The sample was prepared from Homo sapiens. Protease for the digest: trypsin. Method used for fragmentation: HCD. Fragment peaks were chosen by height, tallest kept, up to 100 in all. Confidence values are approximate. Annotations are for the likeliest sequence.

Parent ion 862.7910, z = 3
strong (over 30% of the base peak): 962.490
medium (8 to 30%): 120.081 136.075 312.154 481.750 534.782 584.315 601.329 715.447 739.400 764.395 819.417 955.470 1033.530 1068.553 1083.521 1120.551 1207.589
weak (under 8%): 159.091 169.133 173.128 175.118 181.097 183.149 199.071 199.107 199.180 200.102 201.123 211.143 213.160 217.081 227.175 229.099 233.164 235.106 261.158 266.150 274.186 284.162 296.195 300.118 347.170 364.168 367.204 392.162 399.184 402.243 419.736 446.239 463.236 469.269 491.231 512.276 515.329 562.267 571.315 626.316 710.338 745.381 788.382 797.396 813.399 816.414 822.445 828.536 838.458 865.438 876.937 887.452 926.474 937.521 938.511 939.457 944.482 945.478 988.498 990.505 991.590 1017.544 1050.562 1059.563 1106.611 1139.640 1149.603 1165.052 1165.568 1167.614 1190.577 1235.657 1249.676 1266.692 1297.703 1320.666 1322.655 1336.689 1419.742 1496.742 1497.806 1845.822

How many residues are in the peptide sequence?
The peptide is 24 residues long.

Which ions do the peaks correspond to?
y1+: 175.118
y2+: 274.186
y5+: 601.329
y6+: 764.395
y7+: 865.438
y8+: 962.490
y8++: 481.750
y9+: 1033.530
y10+: 1120.551
y11+: 1207.589
y12+: 1320.666
y13+: 1419.742
b2+: 217.081
b9+: 955.470
b10+: 1068.553
b11+: 1167.614
b12+: 1266.692
y8-H2O+: 944.482
b2-H2O+: 199.071
b3-H2O+: 312.154
b7-H2O+: 710.338
b11-H2O+: 1149.603
int SL-CO: 173.128
int PT-H2O: 181.097
int LP-CO: 183.149
int PT: 199.107
int SL: 201.123
int LP: 211.143
int VI: 213.160
int PSD: 300.118
int PSDV: 399.184
int PSDVIN: 626.316
imm(Y): 136.075

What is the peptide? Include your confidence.
ESLPSDVINLVVLSSAPTYPTEVR [0.99]